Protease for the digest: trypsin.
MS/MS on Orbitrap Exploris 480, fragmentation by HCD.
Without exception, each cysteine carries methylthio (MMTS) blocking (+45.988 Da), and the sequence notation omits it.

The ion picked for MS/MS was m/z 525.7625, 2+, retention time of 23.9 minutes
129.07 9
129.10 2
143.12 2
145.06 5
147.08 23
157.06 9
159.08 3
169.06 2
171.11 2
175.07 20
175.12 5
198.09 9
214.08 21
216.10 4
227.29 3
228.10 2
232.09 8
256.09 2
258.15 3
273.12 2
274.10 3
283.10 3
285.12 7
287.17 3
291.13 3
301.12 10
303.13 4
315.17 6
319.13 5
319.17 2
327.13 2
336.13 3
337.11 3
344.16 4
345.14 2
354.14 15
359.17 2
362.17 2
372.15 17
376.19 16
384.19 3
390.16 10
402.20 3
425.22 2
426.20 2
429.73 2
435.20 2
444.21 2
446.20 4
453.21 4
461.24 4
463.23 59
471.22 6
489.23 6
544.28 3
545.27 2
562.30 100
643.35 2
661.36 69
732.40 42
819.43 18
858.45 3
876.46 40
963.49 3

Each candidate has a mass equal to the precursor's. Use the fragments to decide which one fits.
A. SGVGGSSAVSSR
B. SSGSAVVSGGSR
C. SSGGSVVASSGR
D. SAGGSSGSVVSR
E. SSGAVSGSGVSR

B, i.e. SSGSAVVSGGSR. In terms of matched b and y ions, the counts are 3 for A, 15 for B, 7 for C, 5 for D and 10 for E.

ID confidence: high
Ions assigned: 143.12: int(AV-CO), 145.06: int(SG), 147.08: a2, 157.06: b2-H2O, 159.08: int(SA), 171.11: int(AV), 175.07: b2, 175.12: y1, 198.09: int(GSA-H2O), 214.08: b3-H2O, 216.10: int(GSA), 232.09: b3, 258.15: int(SAV), 291.13: a4, 301.12: b4-H2O, 303.13: int(SGSA), 315.17: int(GSAV), 319.13: b4, 319.17: y3, 359.17: y4-NH3, 362.17: a5, 372.15: b5-H2O, 376.19: y4, 390.16: b5, 429.73: y10-H2O²⁺, 446.20: y5-NH3, 461.24: a6, 463.23: y5, 471.22: b6-H2O, 489.23: b6, 544.28: y6-H2O, 545.27: y6-NH3, 562.30: y6, 643.35: y7-H2O, 661.36: y7, 732.40: y8, 819.43: y9, 858.45: y10-H2O, 876.46: y10, 963.49: y11